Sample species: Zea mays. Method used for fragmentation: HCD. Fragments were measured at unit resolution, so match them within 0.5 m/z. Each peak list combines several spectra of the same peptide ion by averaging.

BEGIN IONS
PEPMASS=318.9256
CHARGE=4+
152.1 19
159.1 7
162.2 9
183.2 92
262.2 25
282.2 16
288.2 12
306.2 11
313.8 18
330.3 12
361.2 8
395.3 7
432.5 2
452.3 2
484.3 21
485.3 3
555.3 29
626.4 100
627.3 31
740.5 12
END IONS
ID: LVSHPIAAHDGR
Probability correct: 90%
Modifications: none | Formula: C55H89N19O16 | Calculated monoisotopic mass: 1271.6735 Da | Intensity explained: 55% | Order not fixed by the main ion series: L1-I6, H9-R12
Assigned peaks: 484.3 y(4), 555.3 y(5), 626.4 y(6), 313.8 y(6)^2, 395.3 b(8)^2, 330.3 y(3)-NH3, 282.2 b(3)-H2O, 485.3 y(4) M+1, 627.3 y(6) M+1